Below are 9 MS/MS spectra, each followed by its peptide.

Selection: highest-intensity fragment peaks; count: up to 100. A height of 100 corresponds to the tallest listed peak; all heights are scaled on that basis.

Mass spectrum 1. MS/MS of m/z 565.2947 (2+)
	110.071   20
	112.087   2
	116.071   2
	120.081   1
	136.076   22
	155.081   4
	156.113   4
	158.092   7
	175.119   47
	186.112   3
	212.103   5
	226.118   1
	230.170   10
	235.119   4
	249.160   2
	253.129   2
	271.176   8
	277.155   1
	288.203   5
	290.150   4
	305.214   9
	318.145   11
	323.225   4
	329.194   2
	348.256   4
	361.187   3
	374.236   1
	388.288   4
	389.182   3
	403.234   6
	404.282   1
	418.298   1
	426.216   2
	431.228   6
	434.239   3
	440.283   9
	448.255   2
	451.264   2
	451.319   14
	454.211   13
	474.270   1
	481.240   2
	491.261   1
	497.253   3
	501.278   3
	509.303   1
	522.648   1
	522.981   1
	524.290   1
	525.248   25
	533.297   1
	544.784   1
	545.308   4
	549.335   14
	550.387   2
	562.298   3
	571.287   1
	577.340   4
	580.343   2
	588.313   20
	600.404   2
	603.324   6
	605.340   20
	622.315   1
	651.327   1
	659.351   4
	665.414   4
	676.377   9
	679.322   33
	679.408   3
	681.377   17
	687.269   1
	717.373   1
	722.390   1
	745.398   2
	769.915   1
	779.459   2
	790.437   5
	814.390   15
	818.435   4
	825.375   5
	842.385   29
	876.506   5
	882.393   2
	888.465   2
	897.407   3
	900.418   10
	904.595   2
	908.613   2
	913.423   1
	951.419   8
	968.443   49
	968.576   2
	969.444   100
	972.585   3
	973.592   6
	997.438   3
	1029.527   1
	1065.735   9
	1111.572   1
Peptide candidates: {"[+304.2071]-C[+45.9877]APGYIR": 0.90}
Neutral mass: 1128.575 Da
Identified fragments: y1 +R 175.119 | y2 +I 288.203 | y3 +Y 451.264 | y5 +PG 605.340 | y6 +A 676.377 | b1 +[+304.2071]-C[+45.9877] 454.211 | b2 +A 525.248 | b4 +PG 679.322 | b5 +Y 842.385 | y1-NH3 158.092 | y2-NH3 271.176 | y3-NH3 434.239 | y4-NH3 491.261 | y5-NH3 588.313 | y6-NH3 659.351 | a1 426.216 | a2 497.253 | a4 651.327 | a5 814.390 | internal-APG 226.118 | internal-PGY 318.145 | internal-APGY 389.182 | internal-PGYI 431.228 | immonium R-NH3 112.087 | immonium Y 136.076 | cleaved tag 305.214

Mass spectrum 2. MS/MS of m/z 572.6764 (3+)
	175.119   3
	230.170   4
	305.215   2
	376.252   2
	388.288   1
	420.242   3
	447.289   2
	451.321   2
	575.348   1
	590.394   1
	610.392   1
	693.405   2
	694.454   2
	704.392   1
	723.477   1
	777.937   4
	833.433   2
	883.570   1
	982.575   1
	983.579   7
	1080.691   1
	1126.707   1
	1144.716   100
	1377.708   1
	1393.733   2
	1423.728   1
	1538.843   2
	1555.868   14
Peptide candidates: {"(tmtpro)-STVTITDSK(tmtpro)R": 0.90}
Molecular formula: C61[13C]14H132N16[15N]4O24 | Calculated monoisotopic mass: 1715.0074 Da | Neutral mass: 1715.007 Da
Identified fragments: y1 +R 175.119 | y3 +SK(tmtpro) 694.454 | b4 693.405 | y2-NH3 590.394 | cleaved tag 305.215

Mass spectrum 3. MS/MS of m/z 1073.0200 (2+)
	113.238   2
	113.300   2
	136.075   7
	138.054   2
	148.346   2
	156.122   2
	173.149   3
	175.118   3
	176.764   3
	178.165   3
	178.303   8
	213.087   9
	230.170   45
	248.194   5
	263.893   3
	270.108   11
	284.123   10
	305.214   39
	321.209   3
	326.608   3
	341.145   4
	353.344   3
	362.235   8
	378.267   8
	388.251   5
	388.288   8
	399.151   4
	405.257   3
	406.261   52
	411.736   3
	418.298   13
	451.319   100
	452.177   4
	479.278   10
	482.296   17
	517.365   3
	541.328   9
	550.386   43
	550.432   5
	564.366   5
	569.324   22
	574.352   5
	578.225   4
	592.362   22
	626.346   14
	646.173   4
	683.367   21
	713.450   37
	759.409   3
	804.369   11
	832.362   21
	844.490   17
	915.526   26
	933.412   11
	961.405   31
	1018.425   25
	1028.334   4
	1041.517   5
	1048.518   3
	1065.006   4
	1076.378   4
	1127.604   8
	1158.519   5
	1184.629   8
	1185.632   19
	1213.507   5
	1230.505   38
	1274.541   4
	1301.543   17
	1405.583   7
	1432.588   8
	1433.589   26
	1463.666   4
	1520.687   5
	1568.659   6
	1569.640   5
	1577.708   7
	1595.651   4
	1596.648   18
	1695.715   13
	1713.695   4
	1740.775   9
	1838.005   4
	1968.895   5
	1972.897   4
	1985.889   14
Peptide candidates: {"[+304.2071]-TYGGC[+45.9877]EGPDAMYVK[+304.2071]": 0.90}
Neutral mass: 2144.025 Da
Identified fragments: y1 +K[+304.2071] 451.319 | y2 +V 550.386 | y3 +Y 713.450 | y4 +M 844.490 | y5 +A 915.526 | y7 +PD 1127.604 | y8 +G 1184.629 | b1 +[+304.2071]-T 406.261 | b2 +Y 569.324 | b3 +G 626.346 | b4 +G 683.367 | b5 +C[+45.9877] 832.362 | b6 +E 961.405 | b7 +G 1018.425 | b9 +PD 1230.505 | b10 +A 1301.543 | b11 +M 1432.588 | b12 +Y 1595.651 | a1 378.267 | a2 541.328 | a5 804.369 | a6 933.412 | internal-PD 213.087 | internal-GPD 270.108 | internal-EGP 284.123 | internal-GPDA 341.145 | internal-EGPD 399.151 | internal-PDAMY 578.225 | immonium Y 136.075 | cleaved tag 305.214

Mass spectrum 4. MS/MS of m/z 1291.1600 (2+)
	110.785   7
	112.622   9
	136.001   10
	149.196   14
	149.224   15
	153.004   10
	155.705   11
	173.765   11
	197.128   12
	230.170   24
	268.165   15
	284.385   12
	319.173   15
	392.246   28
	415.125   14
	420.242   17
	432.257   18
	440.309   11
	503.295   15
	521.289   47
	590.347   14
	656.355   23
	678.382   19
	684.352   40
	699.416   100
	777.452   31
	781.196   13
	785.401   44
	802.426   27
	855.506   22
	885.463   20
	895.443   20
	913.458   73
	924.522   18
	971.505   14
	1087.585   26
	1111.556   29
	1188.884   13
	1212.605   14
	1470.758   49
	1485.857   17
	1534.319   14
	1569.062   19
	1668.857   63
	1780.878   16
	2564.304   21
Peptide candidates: {"[+304.2071]-SEYTQPTPIQC[+45.9877]QGVPVALSGR": 0.90}
Neutral mass: 2580.305 Da
Identified fragments: y3 +SGR 319.173 | y4 +L 432.257 | y5 +A 503.295 | y7 +PV 699.416 | y9 +GV 855.506 | y14 1470.758 | y16 +PT 1668.857 | b1 +[+304.2071]-S 392.246 | b2 +E 521.289 | b3 +Y 684.352 | b4 +T 785.401 | b5 +Q 913.458 | b7 +PT 1111.556 | b5-H2O 895.443 | a3 656.355 | a5 885.463 | internal-VP 197.128 | internal-PVA 268.165

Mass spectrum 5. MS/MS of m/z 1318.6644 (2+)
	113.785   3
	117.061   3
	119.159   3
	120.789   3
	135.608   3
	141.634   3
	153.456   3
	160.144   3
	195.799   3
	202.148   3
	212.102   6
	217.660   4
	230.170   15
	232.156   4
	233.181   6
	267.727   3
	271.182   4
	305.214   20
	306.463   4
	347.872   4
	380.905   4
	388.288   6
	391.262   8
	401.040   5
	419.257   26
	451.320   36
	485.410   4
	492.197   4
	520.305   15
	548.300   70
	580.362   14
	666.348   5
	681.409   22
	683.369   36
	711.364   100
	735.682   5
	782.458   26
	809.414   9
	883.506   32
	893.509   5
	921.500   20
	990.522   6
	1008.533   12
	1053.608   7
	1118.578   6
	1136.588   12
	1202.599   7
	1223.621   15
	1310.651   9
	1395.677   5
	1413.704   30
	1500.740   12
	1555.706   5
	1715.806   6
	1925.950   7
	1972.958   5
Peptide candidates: {"[+304.2071]-NEYPLSQSPNC[+45.9877]GITTTEK[+304.2071]": 0.90}
Neutral mass: 2635.314 Da
Identified fragments: y1 +K[+304.2071] 451.320 | y2 +E 580.362 | y3 +T 681.409 | y4 +T 782.458 | y5 +T 883.506 | y7 +GI 1053.608 | y8 +C[+45.9877] 1202.599 | y10 +PN 1413.704 | y11 +S 1500.740 | y15 1925.950 | b1 +[+304.2071]-N 419.257 | b2 +E 548.300 | b3 +Y 711.364 | b5 +PL 921.500 | b6 +S 1008.533 | b7 +Q 1136.588 | b8 +S 1223.621 | b6-H2O 990.522 | b7-H2O 1118.578 | a1 391.262 | a2 520.305 | a3 683.369 | a5 893.509 | internal-PN 212.102 | cleaved tag 305.214

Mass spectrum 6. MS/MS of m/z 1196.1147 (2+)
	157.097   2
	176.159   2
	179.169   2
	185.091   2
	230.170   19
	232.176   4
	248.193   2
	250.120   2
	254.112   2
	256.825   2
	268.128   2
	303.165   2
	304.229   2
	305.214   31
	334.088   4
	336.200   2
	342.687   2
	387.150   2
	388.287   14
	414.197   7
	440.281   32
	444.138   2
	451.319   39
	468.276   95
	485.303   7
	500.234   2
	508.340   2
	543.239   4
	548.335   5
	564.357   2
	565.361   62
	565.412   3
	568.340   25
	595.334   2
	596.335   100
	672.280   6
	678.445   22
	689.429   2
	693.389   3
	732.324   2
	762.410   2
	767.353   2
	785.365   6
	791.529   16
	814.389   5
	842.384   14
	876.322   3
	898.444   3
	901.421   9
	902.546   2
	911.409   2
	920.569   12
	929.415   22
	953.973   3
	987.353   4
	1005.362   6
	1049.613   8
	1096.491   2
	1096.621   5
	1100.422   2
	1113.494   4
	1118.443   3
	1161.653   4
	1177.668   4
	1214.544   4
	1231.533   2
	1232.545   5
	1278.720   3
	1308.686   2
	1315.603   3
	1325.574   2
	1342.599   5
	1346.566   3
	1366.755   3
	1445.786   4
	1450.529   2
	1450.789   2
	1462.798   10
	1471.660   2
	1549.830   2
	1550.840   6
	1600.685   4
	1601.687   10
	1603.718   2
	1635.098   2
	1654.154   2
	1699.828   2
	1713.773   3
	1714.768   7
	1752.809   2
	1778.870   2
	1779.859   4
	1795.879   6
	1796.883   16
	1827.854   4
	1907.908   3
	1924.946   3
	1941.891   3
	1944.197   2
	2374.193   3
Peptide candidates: {"[+304.2071]-YQPC[+45.9877]SPSTQEELINK[+304.2071]": 0.90}
Neutral mass: 2390.215 Da
Identified fragments: y1 +K[+304.2071] 451.319 | y2 +N 565.361 | y3 +I 678.445 | y4 +L 791.529 | y5 +E 920.569 | y6 +E 1049.613 | y7 +Q 1177.668 | y8 +T 1278.720 | y10 +PS 1462.798 | y11 +S 1549.830 | y13 +PC[+45.9877] 1795.879 | y13++ 898.444 | b1 +[+304.2071]-Y 468.276 | b2 +Q 596.335 | b3 +P 693.389 | b4 +C[+45.9877] 842.384 | b5 +S 929.415 | b7 +PS 1113.494 | b8 +T 1214.544 | b9 +Q 1342.599 | b10 +E 1471.660 | b11 +E 1600.685 | b12 +L 1713.773 | y2-NH3 548.335 | y10-NH3 1445.786 | y13-NH3 1778.870 | b5-H2O 911.409 | b9-NH3 1325.574 | a1 440.281 | a2 568.340 | a4 814.389 | a5 901.421 | internal-SP-CO 157.097 | internal-SP 185.091 | internal-PC[+45.9877]S 334.088 | internal-QEE 387.150 | internal-PSTQ 414.197 | internal-QEEL 500.234 | internal-PSTQE 543.239 | internal-PSTQEE 672.280 | cleaved tag 305.214

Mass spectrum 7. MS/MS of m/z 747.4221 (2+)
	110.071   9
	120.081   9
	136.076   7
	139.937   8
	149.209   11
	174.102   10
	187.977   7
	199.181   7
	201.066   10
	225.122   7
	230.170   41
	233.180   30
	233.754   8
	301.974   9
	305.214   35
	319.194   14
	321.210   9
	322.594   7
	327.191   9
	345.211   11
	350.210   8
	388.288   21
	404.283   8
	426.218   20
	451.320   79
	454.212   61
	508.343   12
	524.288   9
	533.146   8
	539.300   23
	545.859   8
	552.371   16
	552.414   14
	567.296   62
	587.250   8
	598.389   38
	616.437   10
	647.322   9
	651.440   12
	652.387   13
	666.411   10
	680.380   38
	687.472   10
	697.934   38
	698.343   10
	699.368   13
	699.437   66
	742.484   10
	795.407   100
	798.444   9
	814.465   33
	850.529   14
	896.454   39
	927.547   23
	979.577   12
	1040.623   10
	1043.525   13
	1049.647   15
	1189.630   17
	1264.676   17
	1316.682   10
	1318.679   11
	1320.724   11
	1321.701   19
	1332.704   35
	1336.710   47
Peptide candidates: {"[+304.2071]-C[+45.9877]LLDTFK[+304.2071]": 0.90}
Neutral mass: 1492.830 Da
Identified fragments: y1 +K[+304.2071] 451.320 | y2 +F 598.389 | y3 +T 699.437 | y4 +D 814.465 | y5 +L 927.547 | y6 +L 1040.623 | b1 +[+304.2071]-C[+45.9877] 454.212 | b2 +L 567.296 | b3 +L 680.380 | b4 +D 795.407 | b5 +T 896.454 | b6 +F 1043.525 | a1 426.218 | a2 539.300 | a3 652.387 | immonium F 120.081 | cleaved tag 305.214

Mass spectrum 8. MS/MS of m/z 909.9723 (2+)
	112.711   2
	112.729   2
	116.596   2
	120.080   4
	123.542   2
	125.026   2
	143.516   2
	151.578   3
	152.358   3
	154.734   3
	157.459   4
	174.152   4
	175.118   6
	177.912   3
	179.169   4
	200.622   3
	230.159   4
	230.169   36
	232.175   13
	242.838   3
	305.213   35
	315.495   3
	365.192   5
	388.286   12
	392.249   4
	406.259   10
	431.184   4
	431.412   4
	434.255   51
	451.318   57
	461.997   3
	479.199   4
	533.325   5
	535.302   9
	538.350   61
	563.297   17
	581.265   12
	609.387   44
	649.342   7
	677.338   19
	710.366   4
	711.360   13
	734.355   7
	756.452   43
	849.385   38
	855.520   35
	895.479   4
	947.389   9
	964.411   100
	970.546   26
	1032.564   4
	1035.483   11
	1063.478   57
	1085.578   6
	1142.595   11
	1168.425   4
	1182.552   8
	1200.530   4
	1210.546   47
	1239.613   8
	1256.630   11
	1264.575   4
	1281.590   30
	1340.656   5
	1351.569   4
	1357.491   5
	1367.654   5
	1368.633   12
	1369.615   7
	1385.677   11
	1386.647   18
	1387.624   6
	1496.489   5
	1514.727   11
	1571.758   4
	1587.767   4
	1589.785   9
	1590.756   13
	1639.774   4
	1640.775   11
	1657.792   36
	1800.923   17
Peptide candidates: {"(tmtpro)-EENGDDVFASK(tmtpro)": 0.99}
Molecular formula: C66[13C]14H125N15[15N]4O28 | Calculated monoisotopic mass: 1817.9293 Da | Neutral mass: 1817.930 Da
Identified fragments: y1 +K(tmtpro) 451.318 | y2 +S 538.350 | y3 +A 609.387 | y4 +F 756.452 | y5 +V 855.520 | y6 +D 970.546 | y7 +D 1085.578 | y8 +G 1142.595 | y9 +N 1256.630 | y10 +E 1385.677 | b1 +(tmtpro)-E 434.255 | b2 +E 563.297 | b3 +N 677.338 | b4 +G 734.355 | b5 +D 849.385 | b6 +D 964.411 | b7 +V 1063.478 | b8 +F 1210.546 | b9 +A 1281.590 | y9-NH3 1239.613 | b6-NH3 947.389 | a1 406.259 | a2 535.302 | a3 649.342 | a7 1035.483 | a8 1182.552 | immonium F 120.080 | cleaved tag 305.213

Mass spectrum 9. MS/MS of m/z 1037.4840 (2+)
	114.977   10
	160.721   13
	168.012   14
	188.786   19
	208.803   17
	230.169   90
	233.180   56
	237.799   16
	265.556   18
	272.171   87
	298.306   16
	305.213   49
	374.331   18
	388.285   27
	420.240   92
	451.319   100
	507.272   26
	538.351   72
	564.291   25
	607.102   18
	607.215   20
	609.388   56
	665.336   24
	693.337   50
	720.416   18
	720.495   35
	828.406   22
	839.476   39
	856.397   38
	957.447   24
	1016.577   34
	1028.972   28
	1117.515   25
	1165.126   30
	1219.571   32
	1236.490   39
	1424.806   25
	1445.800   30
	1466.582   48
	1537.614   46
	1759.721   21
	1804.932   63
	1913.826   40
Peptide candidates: {"[+304.2071]-DSGEYTC[+45.9877]ETEASK[+304.2071]": 0.90}
Neutral mass: 2072.953 Da
Identified fragments: y1 +K[+304.2071] 451.319 | y2 +S 538.351 | y3 +A 609.388 | y5 +TE 839.476 | y7 +C[+45.9877]E 1117.515 | b1 +[+304.2071]-D 420.240 | b2 +S 507.272 | b3 +G 564.291 | b4 +E 693.337 | b5 +Y 856.397 | b6 +T 957.447 | y4-H2O 720.416 | a4 665.336 | a5 828.406 | p-NH3++ 1028.972 | cleaved tag 305.213

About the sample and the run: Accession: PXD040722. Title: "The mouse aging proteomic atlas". This sample is of Mus musculus origin. Digestion: trypsin. Recorded on Orbitrap Fusion Lumos.